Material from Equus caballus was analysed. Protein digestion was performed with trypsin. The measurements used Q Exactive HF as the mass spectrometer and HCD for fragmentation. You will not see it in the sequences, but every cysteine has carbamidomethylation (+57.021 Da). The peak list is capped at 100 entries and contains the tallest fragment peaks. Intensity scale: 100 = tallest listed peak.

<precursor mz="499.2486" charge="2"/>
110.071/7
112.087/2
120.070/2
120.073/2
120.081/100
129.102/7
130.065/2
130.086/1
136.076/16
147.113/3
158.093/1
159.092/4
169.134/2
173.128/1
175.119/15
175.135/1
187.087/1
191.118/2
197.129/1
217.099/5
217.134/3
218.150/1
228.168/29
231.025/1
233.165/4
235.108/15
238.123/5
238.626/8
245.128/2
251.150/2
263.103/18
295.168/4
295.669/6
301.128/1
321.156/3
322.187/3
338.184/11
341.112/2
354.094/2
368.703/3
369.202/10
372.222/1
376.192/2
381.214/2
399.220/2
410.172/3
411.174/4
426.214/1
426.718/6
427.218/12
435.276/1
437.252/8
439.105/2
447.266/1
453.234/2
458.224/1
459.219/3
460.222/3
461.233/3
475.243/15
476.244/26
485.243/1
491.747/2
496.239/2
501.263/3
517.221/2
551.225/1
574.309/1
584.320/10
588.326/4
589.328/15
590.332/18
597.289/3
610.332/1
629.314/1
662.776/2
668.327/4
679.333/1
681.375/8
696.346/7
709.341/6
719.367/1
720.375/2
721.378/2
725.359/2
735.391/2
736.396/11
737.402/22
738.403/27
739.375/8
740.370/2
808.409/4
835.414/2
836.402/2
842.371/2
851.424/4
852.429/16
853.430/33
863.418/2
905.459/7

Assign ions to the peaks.
y1 +R 175.119 | y2 +Y 338.184 | y3 +H 475.243 | y4 +L 588.326 | y5 +F 735.391 | b2 +FD 263.103 | b3 +F 410.172 | y1-NH3 158.093 | y2-NH3 321.156 | a2 235.108 | immonium H 110.071 | immonium R-NH3 112.087 | immonium F 120.081 | immonium Y 136.076

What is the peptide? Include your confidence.
FDFLHYR
Estimated confidence: high, 98%

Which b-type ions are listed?
b2 and b3.

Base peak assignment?
m/z 120.081 is due to immonium F, that is, the immonium ion of phenylalanine.

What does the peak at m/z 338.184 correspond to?
The identity of the m/z 338.184 peak is y2: the last 2 residues (YR), charge 1+.

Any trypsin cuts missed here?
None present.